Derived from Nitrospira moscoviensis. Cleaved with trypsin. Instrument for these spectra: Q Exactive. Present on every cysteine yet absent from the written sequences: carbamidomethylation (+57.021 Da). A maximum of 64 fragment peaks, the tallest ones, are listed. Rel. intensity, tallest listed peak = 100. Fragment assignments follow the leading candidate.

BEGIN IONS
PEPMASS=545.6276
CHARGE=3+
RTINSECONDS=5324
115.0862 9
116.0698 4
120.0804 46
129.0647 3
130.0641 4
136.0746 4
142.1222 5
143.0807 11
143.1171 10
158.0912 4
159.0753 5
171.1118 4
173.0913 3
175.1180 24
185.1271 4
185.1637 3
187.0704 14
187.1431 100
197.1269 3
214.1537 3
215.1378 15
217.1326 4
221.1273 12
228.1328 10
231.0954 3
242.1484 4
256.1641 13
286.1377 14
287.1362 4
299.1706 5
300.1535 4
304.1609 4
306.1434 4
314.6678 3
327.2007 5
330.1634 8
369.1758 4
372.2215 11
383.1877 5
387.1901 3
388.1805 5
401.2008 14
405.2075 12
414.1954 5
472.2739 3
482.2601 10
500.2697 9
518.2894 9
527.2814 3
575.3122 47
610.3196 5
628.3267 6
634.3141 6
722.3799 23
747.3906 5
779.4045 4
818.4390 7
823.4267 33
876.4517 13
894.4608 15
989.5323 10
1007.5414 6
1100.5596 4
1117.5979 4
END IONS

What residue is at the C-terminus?
Arginine, i.e. R.

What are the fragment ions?
175.1180 y1 +R, 304.1609 y2 +E, 405.2075 y3 +T, 518.2894 y4 +L, 575.3122 y5 +G, 722.3799 y6 +F, 823.4267 y7 +T, 894.4608 y8 +A, 1007.5414 y9 +L, 215.1378 b2 +TI, 330.1634 b3 +D, 401.2008 b4 +A, 500.2697 b5 +V, 628.3267 b6 +Q, 158.0912 y1-NH3, 287.1362 y2-NH3, 388.1805 y3-NH3, 876.4517 y8-H2O, 989.5323 y9-H2O, 197.1269 b2-H2O, 383.1877 b4-H2O, 482.2601 b5-H2O, 610.3196 b6-H2O, 1100.5596 b11-NH3, 187.1431 a2, 472.2739 a5, 143.1171 int(AV-CO), 159.0753 int(DA-CO), 171.1118 int(AV), 173.0913 int(AT), 185.1271 int(LA), 187.0704 int(DA), 214.1537 int(QL-CO), 228.1328 int(VQ), 231.0954 int(TE), 242.1484 int(QL), 286.1377 int(DAV), 299.1706 int(AVQ), 300.1535 int(IDA), 306.1434 int(TFG), 414.1954 int(DAVQ), 120.0804 immonium F

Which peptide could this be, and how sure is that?
TIDAVQLATFGLTER
Probability: 99%

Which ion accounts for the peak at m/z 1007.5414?
Identity of m/z 1007.5414: y9 - the last 9 residues (LATFGLTER), charge 1+.

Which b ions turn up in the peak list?
b2, b3, b4, b5 and b6.

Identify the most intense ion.
Ion: a2. m/z: 187.1431. Corresponds to the first 2 residues (TI), charge 1+, minus CO.

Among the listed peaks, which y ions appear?
y1, y2, y3, y4, y5, y6, y7, y8 and y9.